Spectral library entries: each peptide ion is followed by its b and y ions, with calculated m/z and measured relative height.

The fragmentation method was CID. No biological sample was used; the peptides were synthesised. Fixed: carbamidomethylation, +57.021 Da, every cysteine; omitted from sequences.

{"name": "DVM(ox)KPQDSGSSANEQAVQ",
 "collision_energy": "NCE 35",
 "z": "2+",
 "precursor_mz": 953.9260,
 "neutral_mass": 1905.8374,
 "ions": [[317.182, 2, "y3"], [362.138, 5, "b3"], [445.241, 3, "y4"], [490.233, 6, "b4"], [574.283, 2, "y5"], [688.326, 5, "y6"], [715.344, 8, "b6"], [731.809, 2, "b14^2+"], [759.363, 4, "y7"], [773.361, 4, "y15^2+"], [795.839, 6, "b15^2+"], [830.371, 14, "b7"], [831.357, 42, "b16^2+"], [846.395, 13, "y8"], [880.891, 100, "b17^2+"], [896.413, 4, "y17^2+"], [917.403, 10, "b8"], [933.427, 2, "y9"], [974.425, 4, "b9"], [990.449, 6, "y10"], [1061.457, 9, "b10"], [1077.481, 9, "y11"], [1148.489, 6, "b11"], [1192.508, 4, "y12"], [1219.526, 11, "b12"], [1333.569, 7, "b13"], [1417.619, 17, "y14"], [1462.611, 9, "b14"], [1545.714, 4, "y15"], [1590.670, 10, "b15"], [1661.707, 12, "b16"], [1760.776, 4, "b17"]]}

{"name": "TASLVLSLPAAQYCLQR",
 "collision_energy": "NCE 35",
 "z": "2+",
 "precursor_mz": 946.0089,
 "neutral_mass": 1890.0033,
 "ions": [[472.277, 2, "b5"], [576.292, 3, "y4"], [585.361, 3, "b6"], [672.393, 3, "b7"], [739.356, 5, "y5"], [785.477, 9, "b8"], [859.967, 1, "y15^2+"], [867.414, 5, "y6"], [938.451, 4, "y7"], [1009.488, 2, "y8"], [1106.541, 100, "y9"], [1219.625, 9, "y10"], [1306.657, 13, "y11"], [1419.741, 7, "y12"]]}

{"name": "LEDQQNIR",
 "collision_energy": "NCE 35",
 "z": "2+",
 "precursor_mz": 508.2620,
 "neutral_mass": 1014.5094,
 "ions": [[175.119, 8, "y1"], [243.134, 35, "b2"], [288.203, 9, "y2"], [358.161, 9, "b3"], [387.199, 8, "y6^2+"], [402.246, 16, "y3"], [451.720, 11, "y7^2+"], [486.219, 8, "b4"], [530.305, 18, "y4"], [614.278, 5, "b5"], [658.363, 14, "y5"], [728.321, 3, "b6"], [773.390, 100, "y6"], [841.405, 6, "b7"], [902.433, 6, "y7"]]}